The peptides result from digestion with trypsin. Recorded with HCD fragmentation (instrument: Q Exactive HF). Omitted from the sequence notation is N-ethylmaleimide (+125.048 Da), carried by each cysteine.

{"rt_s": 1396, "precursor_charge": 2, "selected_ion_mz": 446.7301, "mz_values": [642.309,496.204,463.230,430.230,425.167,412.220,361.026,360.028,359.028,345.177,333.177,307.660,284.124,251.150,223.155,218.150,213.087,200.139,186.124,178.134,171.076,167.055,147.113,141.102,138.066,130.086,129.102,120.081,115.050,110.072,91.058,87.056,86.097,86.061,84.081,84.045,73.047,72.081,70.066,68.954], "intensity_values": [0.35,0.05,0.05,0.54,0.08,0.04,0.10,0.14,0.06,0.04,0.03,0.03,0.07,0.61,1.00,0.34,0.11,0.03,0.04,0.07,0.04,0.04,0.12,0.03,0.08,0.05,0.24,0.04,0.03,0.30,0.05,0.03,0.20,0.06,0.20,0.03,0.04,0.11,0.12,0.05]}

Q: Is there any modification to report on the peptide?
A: No, none.

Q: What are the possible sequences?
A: HIPDPDAK (0.99)

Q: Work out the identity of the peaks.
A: 147.113 is y1; 218.150 is y2; 333.177 is y3; 430.230 is y4; 642.309 is y6; 251.150 is b2; 463.230 is b4; 129.102 is y1-H2O; 130.086 is y1-NH3; 200.139 is y2-H2O; 412.220 is y4-H2O; 223.155 is a2; 213.087 is int(PD); 284.124 is int(PDA); 425.167 is int(PDPD); 496.204 is int(PDPDA); 70.066 is immonium P; 84.081 is immonium K-NH3; 86.097 is immonium L/I; 110.072 is immonium H

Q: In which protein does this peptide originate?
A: Calreticulin (crt-1, P27798), residues 236 to 243.

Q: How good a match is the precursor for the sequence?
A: Calc. m/z 446.7298, error +0.7 ppm.

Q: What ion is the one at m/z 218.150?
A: Ion y2 is the peak at m/z 218.150: the last 2 residues (AK), charge 1+.